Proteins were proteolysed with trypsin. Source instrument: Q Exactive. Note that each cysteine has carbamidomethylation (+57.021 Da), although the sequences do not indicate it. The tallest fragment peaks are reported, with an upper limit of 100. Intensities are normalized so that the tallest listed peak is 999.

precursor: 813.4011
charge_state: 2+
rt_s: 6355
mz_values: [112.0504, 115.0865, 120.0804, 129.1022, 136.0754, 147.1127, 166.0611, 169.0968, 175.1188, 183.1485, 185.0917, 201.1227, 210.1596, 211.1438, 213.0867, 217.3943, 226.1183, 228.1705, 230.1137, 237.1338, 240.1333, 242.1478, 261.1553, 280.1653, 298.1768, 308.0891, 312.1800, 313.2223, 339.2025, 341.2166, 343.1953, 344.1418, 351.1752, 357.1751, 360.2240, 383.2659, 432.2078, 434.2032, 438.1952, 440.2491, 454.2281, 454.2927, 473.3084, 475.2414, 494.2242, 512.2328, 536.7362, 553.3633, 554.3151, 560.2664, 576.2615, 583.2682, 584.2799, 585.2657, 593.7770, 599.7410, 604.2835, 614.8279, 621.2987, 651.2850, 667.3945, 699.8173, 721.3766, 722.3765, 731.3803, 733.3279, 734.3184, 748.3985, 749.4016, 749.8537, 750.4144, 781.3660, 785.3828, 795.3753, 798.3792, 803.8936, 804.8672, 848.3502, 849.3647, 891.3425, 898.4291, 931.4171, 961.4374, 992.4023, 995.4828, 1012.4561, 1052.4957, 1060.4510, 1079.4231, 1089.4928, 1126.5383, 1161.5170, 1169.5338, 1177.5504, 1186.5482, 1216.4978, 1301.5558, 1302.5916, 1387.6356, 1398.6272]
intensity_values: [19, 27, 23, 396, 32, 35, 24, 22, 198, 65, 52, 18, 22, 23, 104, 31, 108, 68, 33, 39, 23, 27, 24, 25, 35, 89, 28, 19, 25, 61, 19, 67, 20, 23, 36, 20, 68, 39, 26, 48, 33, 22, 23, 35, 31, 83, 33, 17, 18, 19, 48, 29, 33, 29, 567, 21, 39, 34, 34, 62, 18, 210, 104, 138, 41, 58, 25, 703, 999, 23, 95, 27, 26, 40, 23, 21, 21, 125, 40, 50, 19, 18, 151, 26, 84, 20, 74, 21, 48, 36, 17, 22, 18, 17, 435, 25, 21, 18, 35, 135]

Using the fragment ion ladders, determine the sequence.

A neutral mass of 1624.788 Da follows from the precursor at m/z 813.4011 with charge 2+.

Take water plus a proton (19.018) as the start and read the y series from the C-terminus:
y1 175.1188: +156.1010 = R
y2 312.1800: +137.0612 = H
y3 475.2414: +163.0614 = Y
y4 604.2835: +129.0421 = E
y5 733.3279: +129.0444 = E
y6 848.3502: +115.0223 = D
y7 961.4374: +113.0872 = L/I
y8 1089.4928: +128.0554 = Q
y9 1186.5482: +97.0554 = P
y11 1398.6272: +212.0790 = possibly D + P
Remaining mass between the last y ion and MH+: 227.17 = possibly K + V

b series, N-terminal residue first, counted from a proton (1.007):
b2 228.1705: +227.1632 = possibly K + V
b4 440.2491: +212.0786 = possibly D + P

Putting the steps together: <227.1632><212.0786>PQLDEEYHR. This is not a full sequence. Read L as L or I.

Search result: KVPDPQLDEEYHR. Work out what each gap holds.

- KV: calculated 227.163, observed 227.1632
- PD: calculated 212.080, observed 212.0786
Peptide mass: 1624.785 Da (calculated).

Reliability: very high, 99%
Marked peaks: y1 = 175.12 | y2 = 312.18 | y3 = 475.24 | y4 = 604.28 | y5 = 733.33 | y6 = 848.35 | y7 = 961.44 | y8 = 1089.49 | y9 = 1186.55 | y9 2+ = 593.78 | y10 2+ = 651.29 | y11 = 1398.63 | y11 2+ = 699.82 | b2 = 228.17 | b4 = 440.25 | y8-NH3 2+ = 536.74 | y9-NH3 2+ = 585.27 | b2-H2O = 210.16 | b2-NH3 = 211.14 | int PQL = 339.20 | int QLD = 357.18 | int PDPQ = 438.20 | int DPQL = 454.23 | int PQLDE = 583.27 | immonium Y = 136.08